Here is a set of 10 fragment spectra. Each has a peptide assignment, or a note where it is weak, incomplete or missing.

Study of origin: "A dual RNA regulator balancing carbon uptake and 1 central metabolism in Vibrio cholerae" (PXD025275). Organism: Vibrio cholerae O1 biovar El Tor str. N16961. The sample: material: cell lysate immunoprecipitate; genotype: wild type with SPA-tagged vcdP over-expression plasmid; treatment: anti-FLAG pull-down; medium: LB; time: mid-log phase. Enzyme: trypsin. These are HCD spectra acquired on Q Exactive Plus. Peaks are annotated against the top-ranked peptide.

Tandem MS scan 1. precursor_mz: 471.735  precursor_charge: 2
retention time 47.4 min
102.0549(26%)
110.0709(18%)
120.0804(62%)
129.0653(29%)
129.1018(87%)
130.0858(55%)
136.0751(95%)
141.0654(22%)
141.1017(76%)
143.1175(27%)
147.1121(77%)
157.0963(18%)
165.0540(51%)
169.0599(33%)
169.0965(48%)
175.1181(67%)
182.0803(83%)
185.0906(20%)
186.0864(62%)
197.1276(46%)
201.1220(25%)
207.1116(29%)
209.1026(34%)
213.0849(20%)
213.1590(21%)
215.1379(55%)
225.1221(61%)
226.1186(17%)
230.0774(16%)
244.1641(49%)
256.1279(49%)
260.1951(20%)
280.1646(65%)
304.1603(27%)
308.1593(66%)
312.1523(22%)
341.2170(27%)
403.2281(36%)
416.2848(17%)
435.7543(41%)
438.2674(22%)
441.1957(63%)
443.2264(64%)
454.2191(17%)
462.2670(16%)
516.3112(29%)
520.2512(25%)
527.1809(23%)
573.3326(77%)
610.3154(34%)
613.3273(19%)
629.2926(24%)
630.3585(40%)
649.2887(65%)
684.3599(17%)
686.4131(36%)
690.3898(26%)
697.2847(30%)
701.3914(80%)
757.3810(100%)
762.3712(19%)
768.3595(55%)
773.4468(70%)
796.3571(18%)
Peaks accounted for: 147.1121 = y(1) +K | 416.2848 = y(4) +LGV | 610.3154 = y(6) +GD(na) | 757.3810 = y(7) +F | 443.2264 = y(8)++ +Q | 186.0864 = b(2) +GQ | 527.1809 = b(5) +FGD(na) | 697.2847 = b(7) +LG | 796.3571 = b(8) +V | 129.1018 = y(1)-H2O | 130.0858 = y(1)-NH3 | 169.0599 = b(2)-NH3 | 768.3595 = a(8) | 120.0804 = imm(F)
Peptide call: GQFGDLGVK with a sodium ion in place of a proton (+21.982 Da); the site is not settled
How sure: fairly confident, 90%
Alternatives: nothing close

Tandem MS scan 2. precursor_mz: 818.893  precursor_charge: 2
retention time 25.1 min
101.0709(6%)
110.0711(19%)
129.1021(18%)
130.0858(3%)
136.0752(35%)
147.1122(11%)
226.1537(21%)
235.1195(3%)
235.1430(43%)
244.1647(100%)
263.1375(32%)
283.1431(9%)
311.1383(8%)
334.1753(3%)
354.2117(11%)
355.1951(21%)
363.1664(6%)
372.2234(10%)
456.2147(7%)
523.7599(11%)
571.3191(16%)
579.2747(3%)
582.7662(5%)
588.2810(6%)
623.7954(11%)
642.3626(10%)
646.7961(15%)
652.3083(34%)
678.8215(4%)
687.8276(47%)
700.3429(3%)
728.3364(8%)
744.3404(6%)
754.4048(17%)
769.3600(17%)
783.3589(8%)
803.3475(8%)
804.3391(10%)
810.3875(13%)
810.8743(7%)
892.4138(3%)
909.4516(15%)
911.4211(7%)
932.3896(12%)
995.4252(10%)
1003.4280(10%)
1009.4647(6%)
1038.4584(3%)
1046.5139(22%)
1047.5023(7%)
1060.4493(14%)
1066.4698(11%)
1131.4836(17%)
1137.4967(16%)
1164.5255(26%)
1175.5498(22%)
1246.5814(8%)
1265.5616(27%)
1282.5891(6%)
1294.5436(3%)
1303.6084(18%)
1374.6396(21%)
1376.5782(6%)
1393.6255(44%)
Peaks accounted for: 147.1122 = y(1) +K | 244.1647 = y(2) +P | 372.2234 = y(3) +Q | 571.3191 = y(5) +AQ | 642.3626 = y(6) +A | 909.4516 = y(8) +NH(ox) | 1046.5139 = y(9) +H | 523.7599 = y(9)++ | 1175.5498 = y(10) +E | 588.2810 = y(10)++ | 1246.5814 = y(11) +A | 623.7954 = y(11)++ | 1303.6084 = y(12) +G | 652.3083 = y(12)++ | 1374.6396 = y(13) +A | 687.8276 = y(13)++ | 769.3600 = y(14)++ +Y | 263.1375 = b(2) +VY | 334.1753 = b(3) +A | 728.3364 = b(7) | 995.4252 = b(9) +NH(ox) | 1066.4698 = b(10) +A | 1137.4967 = b(11) +A | 1265.5616 = b(12) +Q | 1393.6255 = b(13) +Q | 129.1021 = y(1)-H2O | 130.0858 = y(1)-NH3 | 226.1537 = y(2)-H2O | 354.2117 = y(3)-H2O | 355.1951 = y(3)-NH3 | 892.4138 = y(8)-NH3 | 579.2747 = y(10)-H2O++ | 678.8215 = y(13)-H2O++ | 1376.5782 = b(13)-NH3 | 235.1430 = a(2) | 700.3429 = a(7) | 810.3875 = parent-NH3++ | 363.1664 = internal YAGA | 101.0709 = imm(Q) | 110.0711 = imm(H) | 136.0752 = imm(Y)
Peptide call: VYAGAEHNH(ox)AAQQPK
How sure: leaning, 75%
Alternatives: nothing close

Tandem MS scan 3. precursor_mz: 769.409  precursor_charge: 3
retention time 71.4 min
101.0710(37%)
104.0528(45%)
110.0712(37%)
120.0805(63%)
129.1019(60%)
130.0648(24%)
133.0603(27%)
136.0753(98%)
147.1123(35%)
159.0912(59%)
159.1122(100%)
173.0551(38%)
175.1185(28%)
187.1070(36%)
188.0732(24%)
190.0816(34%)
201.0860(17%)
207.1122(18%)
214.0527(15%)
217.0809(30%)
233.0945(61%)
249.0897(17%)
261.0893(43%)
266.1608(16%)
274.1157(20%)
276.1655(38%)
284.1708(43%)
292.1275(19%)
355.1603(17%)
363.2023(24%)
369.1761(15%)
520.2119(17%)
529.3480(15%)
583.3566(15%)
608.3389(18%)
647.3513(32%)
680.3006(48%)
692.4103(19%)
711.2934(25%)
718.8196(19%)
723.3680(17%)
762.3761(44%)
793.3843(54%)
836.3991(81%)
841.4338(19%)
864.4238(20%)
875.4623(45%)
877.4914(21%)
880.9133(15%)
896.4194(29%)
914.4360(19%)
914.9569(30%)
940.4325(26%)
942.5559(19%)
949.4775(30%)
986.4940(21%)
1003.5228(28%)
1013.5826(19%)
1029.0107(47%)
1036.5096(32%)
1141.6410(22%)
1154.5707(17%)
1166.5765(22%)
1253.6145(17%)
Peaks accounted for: 175.1185 = y(1) +R | 276.1655 = y(2) +T | 680.3006 = y(6) | 793.3843 = y(7) +I | 949.4775 = y(9) +GV | 1036.5096 = y(10) +S | 201.0860 = b(2) +AE | 583.3566 = b(5) +IIR | 942.5559 = b(8) +PVY | 1013.5826 = b(9) +A | 1141.6410 = b(10) +Q | 101.0710 = imm(Q) | 104.0528 = imm(M) | 136.0753 = imm(Y)
Peptide call: AEIIRPVYAQQSGVISAMDTR at M+1
How sure: confident, 98%
Alternatives: nothing close
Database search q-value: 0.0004

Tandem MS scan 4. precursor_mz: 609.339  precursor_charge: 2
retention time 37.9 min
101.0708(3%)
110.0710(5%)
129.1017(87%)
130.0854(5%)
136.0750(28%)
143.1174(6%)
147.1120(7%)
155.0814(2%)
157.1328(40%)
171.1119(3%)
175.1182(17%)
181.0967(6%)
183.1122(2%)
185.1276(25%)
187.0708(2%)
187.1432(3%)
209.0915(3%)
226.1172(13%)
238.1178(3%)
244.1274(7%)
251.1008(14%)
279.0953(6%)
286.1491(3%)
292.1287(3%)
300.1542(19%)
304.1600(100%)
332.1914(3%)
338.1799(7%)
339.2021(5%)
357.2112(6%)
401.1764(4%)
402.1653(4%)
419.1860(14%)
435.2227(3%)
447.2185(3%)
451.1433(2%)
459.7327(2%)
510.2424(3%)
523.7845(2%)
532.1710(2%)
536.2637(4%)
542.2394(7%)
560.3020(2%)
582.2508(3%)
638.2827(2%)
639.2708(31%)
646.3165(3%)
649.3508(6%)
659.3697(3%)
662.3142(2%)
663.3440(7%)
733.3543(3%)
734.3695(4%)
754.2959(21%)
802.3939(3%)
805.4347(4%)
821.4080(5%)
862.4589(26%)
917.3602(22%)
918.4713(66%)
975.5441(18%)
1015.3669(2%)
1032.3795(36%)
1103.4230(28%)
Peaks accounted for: 175.1182 = y(1) +R | 338.1799 = y(2) +Y | 663.3440 = y(5) +PVE | 734.3695 = y(6) +A | 821.4080 = y(7) +S | 918.4713 = y(8) +P | 459.7327 = y(8)++ | 523.7845 = y(9)++ +K | 171.1119 = b(2) +GL | 646.3165 = y(5)-NH3 | 862.4589 = b(9)-NH3 | 143.1174 = a(2) | 136.0750 = imm(Y)
Peptide call: GLKPSAPVEYR at M+1
How sure: confident, 99%
Alternatives: nothing close
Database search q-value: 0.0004

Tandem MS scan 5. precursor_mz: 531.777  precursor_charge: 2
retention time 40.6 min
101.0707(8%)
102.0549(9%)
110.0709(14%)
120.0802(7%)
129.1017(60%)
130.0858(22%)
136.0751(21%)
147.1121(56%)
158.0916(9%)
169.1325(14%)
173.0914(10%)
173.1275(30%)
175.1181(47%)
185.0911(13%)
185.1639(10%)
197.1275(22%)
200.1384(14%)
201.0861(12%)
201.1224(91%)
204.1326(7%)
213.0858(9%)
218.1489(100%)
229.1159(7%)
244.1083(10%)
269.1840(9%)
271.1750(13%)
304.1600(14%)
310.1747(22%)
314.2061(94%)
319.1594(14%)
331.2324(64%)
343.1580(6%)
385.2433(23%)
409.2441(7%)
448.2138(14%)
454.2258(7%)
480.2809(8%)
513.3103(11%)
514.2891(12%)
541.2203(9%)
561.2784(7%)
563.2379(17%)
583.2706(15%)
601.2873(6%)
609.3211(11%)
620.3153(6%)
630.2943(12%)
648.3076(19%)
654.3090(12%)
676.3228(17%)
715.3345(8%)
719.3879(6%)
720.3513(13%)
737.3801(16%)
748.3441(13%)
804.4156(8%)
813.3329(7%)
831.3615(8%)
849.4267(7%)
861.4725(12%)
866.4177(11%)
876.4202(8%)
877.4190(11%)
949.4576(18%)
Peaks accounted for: 147.1121 = y(1) +K | 310.1747 = y(2) +Y | 409.2441 = y(3) +V | 480.2809 = y(4) +A | 609.3211 = y(5) +E | 737.3801 = y(6) +Q | 866.4177 = y(7) +E | 197.1275 = b(2) +(+26)-LG | 454.2258 = b(4) +EQ | 583.2706 = b(5) +E | 654.3090 = b(6) +A | 129.1017 = y(1)-H2O | 130.0858 = y(1)-NH3 | 720.3513 = y(6)-NH3 | 169.1325 = a(2) | 101.0707 = imm(Q) | 102.0549 = imm(E) | 136.0751 = imm(Y)
Peptide call: (+26)-LGEQEAVYK
How sure: leaning, 75%
Alternatives: nothing close

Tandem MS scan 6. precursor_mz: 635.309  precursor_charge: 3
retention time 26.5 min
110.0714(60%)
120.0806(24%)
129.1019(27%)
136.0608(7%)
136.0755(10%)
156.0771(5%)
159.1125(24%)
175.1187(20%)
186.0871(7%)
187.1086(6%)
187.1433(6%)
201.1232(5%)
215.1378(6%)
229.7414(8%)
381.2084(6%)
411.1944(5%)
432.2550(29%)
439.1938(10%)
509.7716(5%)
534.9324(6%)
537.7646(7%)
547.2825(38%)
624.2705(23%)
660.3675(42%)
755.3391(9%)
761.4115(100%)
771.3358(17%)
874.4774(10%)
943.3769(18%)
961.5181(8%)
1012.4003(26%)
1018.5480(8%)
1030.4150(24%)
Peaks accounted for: 175.1187 = y(1) +R | 432.2550 = y(3) +KE | 547.2825 = y(4) +D | 660.3675 = y(5) +I | 761.4115 = y(6) +T | 381.2084 = y(6)++ | 961.5181 = y(8) +SI | 1018.5480 = y(9) +G | 509.7716 = y(9)++ | 534.9324 = y(14)+++ | 439.1938 = b(4) | 624.2705 = b(6) +GQ | 771.3358 = b(7) +F | 943.3769 = b(9) +N(deam)G | 1030.4150 = b(10) +S | 1012.4003 = b(10)-H2O | 411.1944 = a(4) | 159.1125 = internal SV-CO | 186.0871 = internal GQ | 187.1086 = internal SV | 187.1433 = internal IT-CO | 201.1232 = internal SI | 215.1378 = internal IT | 110.0714 = imm(H) | 120.0806 = imm(F)
Peptide call: DSVHGQFN(deam)GSITIDKER
How sure: fairly confident, 90%
Alternatives: nothing close

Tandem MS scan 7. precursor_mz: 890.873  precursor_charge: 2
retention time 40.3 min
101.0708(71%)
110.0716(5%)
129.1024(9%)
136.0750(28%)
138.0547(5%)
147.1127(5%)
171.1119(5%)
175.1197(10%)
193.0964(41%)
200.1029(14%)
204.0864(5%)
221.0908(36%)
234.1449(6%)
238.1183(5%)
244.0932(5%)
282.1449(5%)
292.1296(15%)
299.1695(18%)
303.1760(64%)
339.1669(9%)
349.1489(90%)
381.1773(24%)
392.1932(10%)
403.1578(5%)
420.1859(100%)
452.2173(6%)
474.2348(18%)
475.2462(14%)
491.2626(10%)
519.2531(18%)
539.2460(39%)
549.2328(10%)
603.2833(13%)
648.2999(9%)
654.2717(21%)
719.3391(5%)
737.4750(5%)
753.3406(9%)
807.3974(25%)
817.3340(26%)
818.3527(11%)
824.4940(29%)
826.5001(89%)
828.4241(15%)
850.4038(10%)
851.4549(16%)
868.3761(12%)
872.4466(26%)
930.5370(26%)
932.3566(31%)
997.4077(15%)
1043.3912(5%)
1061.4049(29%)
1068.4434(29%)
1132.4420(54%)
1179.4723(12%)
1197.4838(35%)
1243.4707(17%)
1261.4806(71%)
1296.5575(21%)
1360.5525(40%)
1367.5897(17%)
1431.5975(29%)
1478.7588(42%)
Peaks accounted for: 147.1127 = y(1) +K | 234.1449 = y(2) +S | 381.1773 = y(3) +M(ox) | 452.2173 = y(4) +A | 539.2460 = y(5) +S | 654.2717 = y(6) +D | 817.3340 = y(7) +Y | 932.3566 = y(8) +D | 1061.4049 = y(9) +E | 1132.4420 = y(10) +A | 1261.4806 = y(11) +E | 1360.5525 = y(12) +V | 1431.5975 = y(13) +A | 221.0908 = b(2) +GY | 349.1489 = b(3) +Q | 420.1859 = b(4) +A | 519.2531 = b(5) +V | 648.2999 = b(6) +E | 719.3391 = b(7) +A | 129.1024 = y(1)-H2O | 475.2462 = y(5)-CH4SO | 753.3406 = y(7)-CH4SO | 997.4077 = y(9)-CH4SO | 1043.3912 = y(9)-H2O | 1068.4434 = y(10)-CH4SO | 1197.4838 = y(11)-CH4SO | 1243.4707 = y(11)-H2O | 1296.5575 = y(12)-CH4SO | 1367.5897 = y(13)-CH4SO | 403.1578 = b(4)-NH3 | 193.0964 = a(2) | 392.1932 = a(4) | 491.2626 = a(5) | 171.1119 = internal AV | 200.1029 = internal QA | 292.1296 = internal YQ | 299.1695 = internal QAV | 101.0708 = imm(Q) | 136.0750 = imm(Y)
Peptide call: GYQAVEAEDYDSAM(ox)SK at M+1
How sure: confident, 99%
Alternatives: nothing close
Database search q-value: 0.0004

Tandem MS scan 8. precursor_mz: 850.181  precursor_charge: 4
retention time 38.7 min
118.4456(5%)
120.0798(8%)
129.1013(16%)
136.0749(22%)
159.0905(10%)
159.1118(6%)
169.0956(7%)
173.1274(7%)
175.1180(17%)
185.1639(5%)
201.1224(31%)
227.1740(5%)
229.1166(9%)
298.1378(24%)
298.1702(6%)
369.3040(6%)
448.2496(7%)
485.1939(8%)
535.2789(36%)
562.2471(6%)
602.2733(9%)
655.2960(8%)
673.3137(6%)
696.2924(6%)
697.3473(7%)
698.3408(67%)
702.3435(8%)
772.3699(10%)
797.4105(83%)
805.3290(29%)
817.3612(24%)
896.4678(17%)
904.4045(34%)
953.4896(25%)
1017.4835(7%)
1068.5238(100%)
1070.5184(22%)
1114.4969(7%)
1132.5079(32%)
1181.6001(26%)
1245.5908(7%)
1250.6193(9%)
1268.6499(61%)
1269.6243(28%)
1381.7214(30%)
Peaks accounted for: 175.1180 = y(1) +R | 448.2496 = y(4) +SSV | 535.2789 = y(5) +S | 698.3408 = y(6) +Y | 797.4105 = y(7) +V | 896.4678 = y(8) +V | 953.4896 = y(9) +G | 1068.5238 = y(10) +N(deam) | 1181.6001 = y(11) +L | 1268.6499 = y(12) +S | 1381.7214 = y(13) +I | 805.3290 = b(8) | 904.4045 = b(9) +V | 1017.4835 = b(10) +I | 1132.5079 = b(11) +D | 1245.5908 = b(12) +I | 1250.6193 = y(12)-H2O | 169.0956 = b(2)-H2O | 298.1378 = b(3)-H2O | 1114.4969 = b(11)-H2O | 159.1118 = a(2) | 173.1274 = internal IS-CO | 201.1224 = internal IS | 229.1166 = internal ID | 136.0749 = imm(Y)
Peptide call: VSEPTGSM(ox)VIDIGGGTTEVAVISLN(deam)GVVYSSSVR
How sure: fairly confident, 85%
Alternatives: nothing close
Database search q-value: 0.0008

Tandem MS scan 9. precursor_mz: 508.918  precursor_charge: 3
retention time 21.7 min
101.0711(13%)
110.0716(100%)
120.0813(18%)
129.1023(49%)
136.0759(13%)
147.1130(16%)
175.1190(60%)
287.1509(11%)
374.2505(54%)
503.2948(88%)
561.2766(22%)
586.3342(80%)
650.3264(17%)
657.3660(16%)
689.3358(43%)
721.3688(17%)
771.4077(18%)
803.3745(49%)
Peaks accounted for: 175.1190 = y(1) +R | 374.2505 = y(3) +AK | 503.2948 = y(4) +E | 650.3264 = y(5) +M(ox) | 721.3688 = y(6) +A | 561.2766 = b(4) | 689.3358 = b(5) +Q | 803.3745 = b(6) +N | 586.3342 = y(5)-CH4SO | 657.3660 = y(6)-CH4SO | 771.4077 = y(7)-CH4SO | 287.1509 = b(2)-NH3 | 101.0711 = imm(Q) | 120.0813 = imm(F)
Peptide call: FRQEQNAM(ox)EAKR at M+1
How sure: confident, 99%
Alternatives: nothing close
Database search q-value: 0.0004

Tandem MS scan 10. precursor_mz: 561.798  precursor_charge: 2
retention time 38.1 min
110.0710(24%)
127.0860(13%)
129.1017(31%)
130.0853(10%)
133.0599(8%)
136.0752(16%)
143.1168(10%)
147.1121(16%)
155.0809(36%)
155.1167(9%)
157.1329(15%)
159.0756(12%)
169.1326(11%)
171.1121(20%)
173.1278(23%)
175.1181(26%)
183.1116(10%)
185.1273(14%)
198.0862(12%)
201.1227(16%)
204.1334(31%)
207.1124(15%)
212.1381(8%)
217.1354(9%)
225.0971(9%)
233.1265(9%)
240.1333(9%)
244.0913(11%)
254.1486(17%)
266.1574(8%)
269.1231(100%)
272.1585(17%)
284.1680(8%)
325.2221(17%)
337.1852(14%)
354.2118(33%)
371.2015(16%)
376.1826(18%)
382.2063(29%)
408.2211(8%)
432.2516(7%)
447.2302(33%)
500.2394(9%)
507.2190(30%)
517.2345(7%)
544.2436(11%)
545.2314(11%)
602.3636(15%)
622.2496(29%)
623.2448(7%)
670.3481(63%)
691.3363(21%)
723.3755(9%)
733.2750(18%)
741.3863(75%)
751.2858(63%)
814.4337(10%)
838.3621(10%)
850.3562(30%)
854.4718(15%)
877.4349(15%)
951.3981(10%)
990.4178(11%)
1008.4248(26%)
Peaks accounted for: 147.1121 = y(1) +K | 284.1680 = y(2) +H | 371.2015 = y(3) +S | 500.2394 = y(4) +E | 670.3481 = y(6) +GL | 741.3863 = y(7) +A | 854.4718 = y(8) +L | 155.0809 = b(2) +(+26)-AG | 269.1231 = b(3) +N | 382.2063 = b(4) +L | 129.1017 = y(1)-H2O | 130.0853 = y(1)-NH3 | 266.1574 = y(2)-H2O | 723.3755 = y(7)-H2O | 127.0860 = a(2) | 354.2118 = a(4) | 110.0710 = imm(H)
Peptide call: (+26)-AGNLAGLESHK
How sure: fairly confident, 85%
Alternatives: nothing close
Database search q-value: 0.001